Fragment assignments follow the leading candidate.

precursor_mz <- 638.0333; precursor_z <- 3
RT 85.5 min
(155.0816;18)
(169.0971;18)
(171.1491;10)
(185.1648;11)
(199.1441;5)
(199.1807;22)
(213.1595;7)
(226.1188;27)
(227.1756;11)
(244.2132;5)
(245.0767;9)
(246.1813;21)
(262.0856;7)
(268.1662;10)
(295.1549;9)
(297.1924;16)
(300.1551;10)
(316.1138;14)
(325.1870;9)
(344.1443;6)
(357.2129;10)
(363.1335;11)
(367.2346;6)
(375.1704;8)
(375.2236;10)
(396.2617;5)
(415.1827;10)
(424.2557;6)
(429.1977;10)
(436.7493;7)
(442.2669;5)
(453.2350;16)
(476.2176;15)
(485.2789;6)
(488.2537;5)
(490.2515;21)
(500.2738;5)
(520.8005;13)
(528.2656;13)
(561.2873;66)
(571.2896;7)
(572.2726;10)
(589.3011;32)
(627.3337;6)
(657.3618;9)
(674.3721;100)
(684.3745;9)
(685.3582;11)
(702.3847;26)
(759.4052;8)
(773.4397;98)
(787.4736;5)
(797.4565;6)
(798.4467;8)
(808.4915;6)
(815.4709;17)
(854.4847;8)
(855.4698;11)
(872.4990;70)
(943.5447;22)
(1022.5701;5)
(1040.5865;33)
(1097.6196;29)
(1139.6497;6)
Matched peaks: 155.0816 -> internal GP, 169.0971 -> internal PA, 171.1491 -> internal VV-CO, 185.1648 -> internal VL-CO, 199.1441 -> internal VV, 199.1807 -> a2+, 213.1595 -> internal VL, 226.1188 -> internal GPA, 227.1756 -> b2+, 245.0767 -> internal DE, 246.1813 -> y2+, 262.0856 -> internal NM[Oxidation], 268.1662 -> internal IGP, 300.1551 -> internal LAD, 316.1138 -> internal ADE, 325.1870 -> internal GPAV, 344.1443 -> internal DEV, 357.2129 -> y3-H2O+, 363.1335 -> internal TNM[Oxidation], 367.2346 -> internal PAVV, 375.1704 -> internal NM[Oxidation]L, 375.2236 -> y3+, 415.1827 -> internal ADEV, 424.2557 -> b4-H2O+, 429.1977 -> internal LADE, 442.2669 -> b4+, 476.2176 -> internal LTNM[Oxidation], 488.2537 -> internal NM[Oxidation]LI, 490.2515 -> y4+, 520.8005 -> y10++, 561.2873 -> y5+, 571.2896 -> b5-H2O+, 572.2726 -> b5-NH3+, 589.3011 -> b5+, 674.3721 -> y6+, 684.3745 -> b6-H2O+, 685.3582 -> b6-NH3+, 702.3847 -> b6+, 773.4397 -> y7+, 787.4736 -> a7+, 797.4565 -> b7-H2O+, 798.4467 -> b7-NH3+, 808.4915 -> b8-CH4SO+, 815.4709 -> b7+, 854.4847 -> b8-H2O+, 855.4698 -> b8-NH3+, 872.4990 -> b8+, 943.5447 -> y9+, 1022.5701 -> b10-H2O+, 1040.5865 -> b10+, 1097.6196 -> y11+, 1139.6497 -> b11+
Proposed sequence: LLTNM[Oxidation]LIGPAVVLADEVK
Posterior probability: 99%
Runners-up: none
Theoretical neutral mass: 1911.0751 Da
Intensity explained: 90%
Bonds covered: 14 of 17
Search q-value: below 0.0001
From protein: Arp2/3 complex 34 kDa subunit (EHI_091250, C4M782)
Location: 114-131
Precursor neutral mass: 1911.078 Da
Stretches of unproven order: T3-N4, V17-K18

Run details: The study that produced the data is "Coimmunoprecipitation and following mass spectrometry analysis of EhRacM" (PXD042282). The sample derives from Entamoeba histolytica HM-1:IMSS. The sample: strain: HM-1:IMSS; material: trophozoites; genotype: HA-EhRacM overexpression; treatment: DSP crosslinking; medium: BIS medium; extract: anti-HA co-immunoprecipitation eluate. Enzymatic digestion was performed using trypsin. Instrument used: Orbitrap Fusion Lumos.